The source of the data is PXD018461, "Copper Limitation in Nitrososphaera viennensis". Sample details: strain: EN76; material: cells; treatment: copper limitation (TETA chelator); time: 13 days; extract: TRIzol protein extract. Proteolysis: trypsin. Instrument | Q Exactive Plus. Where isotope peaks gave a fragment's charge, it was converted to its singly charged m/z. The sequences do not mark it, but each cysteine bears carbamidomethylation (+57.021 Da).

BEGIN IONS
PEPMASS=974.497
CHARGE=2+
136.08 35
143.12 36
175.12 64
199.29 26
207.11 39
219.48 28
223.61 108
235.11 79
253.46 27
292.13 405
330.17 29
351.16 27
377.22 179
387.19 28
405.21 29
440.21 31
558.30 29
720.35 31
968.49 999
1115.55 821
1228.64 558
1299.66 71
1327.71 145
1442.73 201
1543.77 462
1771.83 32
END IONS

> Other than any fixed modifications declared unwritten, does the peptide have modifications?
None to report.

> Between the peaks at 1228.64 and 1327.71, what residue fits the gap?
The spacing of 99.07 matches valine (V), whose residue mass is 99.07.

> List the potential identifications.
YAGITDVLFPEGYTFVR
Assignment confidence: high
Other candidates: none close

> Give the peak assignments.
175.12: y1
968.49: y8
1115.55: y9
1228.64: y10
1327.71: y11
1442.73: y12
1543.77: y13
235.11: b2
292.13: b3
405.21: b4
720.35: b7
207.11: a2
377.22: a4
387.19: internal-GITD
136.08: imm Y

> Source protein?
Putative DEAD-box superfamily II helicase (NVIE_001270, A0A060HC05), residues 50 to 66.

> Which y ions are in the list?
y1, y8, y9, y10, y11, y12 and y13.

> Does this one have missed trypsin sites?
Count: 0.